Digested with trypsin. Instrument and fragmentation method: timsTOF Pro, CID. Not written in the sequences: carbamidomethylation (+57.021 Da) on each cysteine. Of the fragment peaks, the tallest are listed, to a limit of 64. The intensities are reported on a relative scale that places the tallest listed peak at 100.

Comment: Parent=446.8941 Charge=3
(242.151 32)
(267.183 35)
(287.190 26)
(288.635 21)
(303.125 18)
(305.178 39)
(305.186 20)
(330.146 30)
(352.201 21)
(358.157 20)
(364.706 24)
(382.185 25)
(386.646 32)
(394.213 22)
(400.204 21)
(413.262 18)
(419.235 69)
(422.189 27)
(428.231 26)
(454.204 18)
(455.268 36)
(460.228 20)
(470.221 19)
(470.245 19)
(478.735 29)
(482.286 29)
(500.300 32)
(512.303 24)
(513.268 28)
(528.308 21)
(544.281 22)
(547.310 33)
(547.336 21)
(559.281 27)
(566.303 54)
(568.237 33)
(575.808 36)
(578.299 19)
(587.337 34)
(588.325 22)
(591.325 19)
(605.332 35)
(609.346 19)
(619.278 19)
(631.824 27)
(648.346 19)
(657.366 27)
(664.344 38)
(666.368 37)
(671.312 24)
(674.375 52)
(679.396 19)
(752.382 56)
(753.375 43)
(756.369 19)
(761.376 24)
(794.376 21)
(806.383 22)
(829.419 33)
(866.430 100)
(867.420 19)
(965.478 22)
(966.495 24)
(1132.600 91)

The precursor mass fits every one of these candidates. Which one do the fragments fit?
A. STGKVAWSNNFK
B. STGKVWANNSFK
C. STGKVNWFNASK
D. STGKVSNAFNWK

Choice C (STGKVNWFNASK).

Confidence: probable
Ion assignments:
y3	305.178
internal-VNW	400.204
y4	419.235
b5-H2O	455.268
b10-H2O 2+	544.281
y5	566.303
y10 2+	575.808
y6	752.382
b7-NH3	756.369
y7	866.430
y8	965.478
y10-H2O	1132.600